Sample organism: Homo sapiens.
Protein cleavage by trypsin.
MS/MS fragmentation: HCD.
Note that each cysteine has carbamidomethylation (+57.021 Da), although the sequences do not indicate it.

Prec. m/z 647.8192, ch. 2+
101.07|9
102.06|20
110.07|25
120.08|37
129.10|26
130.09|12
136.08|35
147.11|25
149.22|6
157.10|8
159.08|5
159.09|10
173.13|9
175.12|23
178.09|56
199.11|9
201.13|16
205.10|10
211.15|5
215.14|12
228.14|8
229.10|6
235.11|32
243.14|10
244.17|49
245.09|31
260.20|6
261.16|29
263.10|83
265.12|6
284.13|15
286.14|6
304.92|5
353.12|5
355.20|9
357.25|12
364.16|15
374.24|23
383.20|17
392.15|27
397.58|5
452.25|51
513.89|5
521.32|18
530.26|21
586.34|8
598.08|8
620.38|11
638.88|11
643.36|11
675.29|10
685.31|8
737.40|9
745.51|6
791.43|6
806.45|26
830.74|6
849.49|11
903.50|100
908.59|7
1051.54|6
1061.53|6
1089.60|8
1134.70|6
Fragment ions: 147.11 y1 +K, 261.16 y2 +N, 374.24 y3 +I, 521.32 y4 +F, 620.38 y5 +V, 806.45 y7 +GE, 903.50 y8 +P, 452.25 y8^2, 263.10 b2 +[+42.0106]-YG, 392.15 b3 +E, 129.10 y1-18, 130.09 y1-17, 245.09 b2-18, 178.09 a1, 235.11 a2, 364.16 a3, 228.14 int(IN), 284.13 int(GEP), 286.14 int(GEV), 383.20 int(PGEV), 102.06 imm. E, 120.08 imm. F, 136.08 imm. Y
Peptide call: [+42.0106]-YGEPGEVFINK
Probability: 99%
Modified residues: acetylation on the N-terminus; Chemical formula: C60H87N13O19; Calculated mass: 1293.6241 Da; Error: -0.2 ppm; Explained intensity: 63%; Bond coverage: 8 of 10; Protein match: Splicing factor, proline- and glutamine-rich (SFPQ, P23246); Position in protein: 320-330; Observed mass: 1293.624 Da; Order not shown by the fragments: Y1-G2, G5-E6